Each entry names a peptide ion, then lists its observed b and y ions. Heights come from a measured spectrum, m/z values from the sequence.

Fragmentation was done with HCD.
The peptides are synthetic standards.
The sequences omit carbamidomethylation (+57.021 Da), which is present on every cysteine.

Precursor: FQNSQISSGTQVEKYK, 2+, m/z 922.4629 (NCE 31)
147.113 0.05 "y1"
276.134 0.71 "b2"
310.176 0.22 "y2"
390.177 0.21 "b3"
438.271 0.27 "y3"
477.209 0.17 "b4"
567.314 0.25 "y4"
605.268 0.18 "b5"
666.382 0.12 "y5"
718.352 0.12 "b6"
727.878 0.06 "y13^2+"
784.899 0.36 "y14^2+"
952.510 0.27 "y8"
1039.542 0.36 "y9"
1050.485 0.04 "b10"
1126.574 1.00 "y10"
1239.658 0.47 "y11"
1367.717 0.12 "y12"
1454.749 0.13 "y13"
1568.792 0.15 "y14"

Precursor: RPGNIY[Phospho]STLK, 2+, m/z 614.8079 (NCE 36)
147.113 0.47 "y1"
254.161 1.00 "b2"
260.197 0.20 "y2"
311.183 0.01 "b3"
361.245 0.05 "y3"
391.173 0.10 "b6^2+"
425.226 0.05 "b4"
434.689 0.03 "b7^2+"
448.277 0.04 "y4"
538.310 0.19 "b5"
691.306 0.04 "y5"
781.339 0.08 "b6"
868.371 0.07 "b7"
969.419 0.18 "b8"
975.455 0.16 "y8"
1072.507 0.03 "y9"
1082.503 0.12 "b9"

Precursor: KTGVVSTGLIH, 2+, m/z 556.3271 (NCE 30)
156.077 1.00 "y1"
230.150 0.10 "b2"
269.161 0.20 "y2"
287.171 0.01 "b3"
382.245 0.02 "y3"
386.240 0.08 "b4"
439.266 0.05 "y4"
485.308 0.07 "b5"
540.314 0.05 "y5"
572.340 0.03 "b6"
627.346 0.19 "y6"
673.388 0.02 "b7"
726.414 0.20 "y7"
730.409 0.07 "b8"
825.483 0.04 "y8"
843.493 0.21 "b9"
882.504 0.22 "y9"
956.578 0.30 "b10"
983.552 0.24 "y10"

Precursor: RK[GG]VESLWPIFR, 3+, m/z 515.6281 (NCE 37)
175.119 0.10 "y1"
266.666 0.12 "y4^2+"
322.187 0.10 "y2"
435.271 0.11 "y3"
498.315 0.02 "b3"
507.280 0.04 "b7^2+"
532.324 1.00 "y4"
627.357 0.06 "b4"
714.389 0.14 "b5"
718.404 0.17 "y5"
827.473 0.29 "b6"
831.488 0.02 "y6"
918.520 0.02 "y7"
1013.553 0.04 "b7"

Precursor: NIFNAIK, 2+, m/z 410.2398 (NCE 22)
147.113 0.05 "y1"
228.134 0.21 "b2"
260.197 0.04 "y2"
296.676 0.01 "y5^2+"
331.234 0.03 "y3"
353.218 0.05 "y6^2+"
375.203 0.01 "b3"
445.277 0.08 "y4"
489.246 0.02 "b4"
560.283 0.01 "b5"
592.345 1.00 "y5"
705.429 0.04 "y6"

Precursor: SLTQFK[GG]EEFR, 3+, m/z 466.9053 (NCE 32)
175.119 0.30 "y1"
201.123 0.82 "b2"
302.171 0.04 "b3"
322.187 0.53 "y2"
411.709 0.11 "y5^2+"
451.230 0.48 "y3"
485.243 0.20 "y6^2+"
580.273 1.00 "y4"
599.796 0.10 "y8^2+"
822.410 0.39 "y5"
969.479 0.97 "y6"
1097.537 0.04 "y7"

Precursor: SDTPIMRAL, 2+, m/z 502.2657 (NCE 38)
132.102 0.13 "y1"
203.066 0.39 "b2"
203.139 0.18 "y2"
304.114 0.05 "b3"
350.712 0.23 "y6^2+"
359.240 0.11 "y3"
401.236 0.03 "y7^2+"
490.281 0.69 "y4"
603.365 0.67 "y5"
700.417 1.00 "y6"
801.465 0.07 "y7"